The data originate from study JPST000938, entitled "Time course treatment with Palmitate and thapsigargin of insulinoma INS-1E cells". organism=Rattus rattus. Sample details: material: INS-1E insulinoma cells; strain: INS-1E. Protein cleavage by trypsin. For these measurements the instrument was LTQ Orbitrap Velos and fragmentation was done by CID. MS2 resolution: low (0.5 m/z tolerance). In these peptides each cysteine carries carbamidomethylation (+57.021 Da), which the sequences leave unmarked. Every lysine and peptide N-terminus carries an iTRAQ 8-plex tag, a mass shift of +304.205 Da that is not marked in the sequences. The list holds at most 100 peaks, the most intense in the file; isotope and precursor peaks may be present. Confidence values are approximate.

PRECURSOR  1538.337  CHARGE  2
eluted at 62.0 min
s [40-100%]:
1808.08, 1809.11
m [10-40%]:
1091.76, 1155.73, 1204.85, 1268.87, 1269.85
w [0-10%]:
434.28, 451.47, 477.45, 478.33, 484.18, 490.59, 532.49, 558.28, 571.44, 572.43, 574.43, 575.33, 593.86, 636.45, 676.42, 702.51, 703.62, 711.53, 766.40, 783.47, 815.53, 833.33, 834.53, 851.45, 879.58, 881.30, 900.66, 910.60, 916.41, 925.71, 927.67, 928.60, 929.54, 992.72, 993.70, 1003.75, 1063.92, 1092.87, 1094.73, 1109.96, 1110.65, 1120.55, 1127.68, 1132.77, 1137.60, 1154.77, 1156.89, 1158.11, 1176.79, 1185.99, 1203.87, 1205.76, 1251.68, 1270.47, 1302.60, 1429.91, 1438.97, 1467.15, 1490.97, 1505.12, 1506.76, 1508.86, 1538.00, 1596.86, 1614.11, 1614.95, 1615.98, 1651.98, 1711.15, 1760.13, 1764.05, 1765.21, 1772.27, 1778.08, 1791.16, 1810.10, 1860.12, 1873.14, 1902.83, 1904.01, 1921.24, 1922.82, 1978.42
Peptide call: EGM(ox)QLIYLPPSPLLAESTTPITDIR, 99%
Molecular formula: C131[13C]7H227N32[15N]O43S | Matched intensity: 56% | Observed mass: 3074.659 Da | Order taken from the database: G2-L5, S11-L13, L14-A15, S17-T18, T19-R25
Annotation:
815.53: y7
1003.75: y9
1132.77: y10
1614.11: y15
1711.15: y16
1808.08: y17
1921.24: y18
434.28: b1
879.58: b5
992.72: b6
1155.73: b7
1268.87: b8
1760.13: b13
1791.16: y17-17
1127.68: a7
993.70: b6 iso1
1156.89: b7 iso1
1269.85: b8 iso1
1614.95: y15 iso1
1809.11: y17 iso1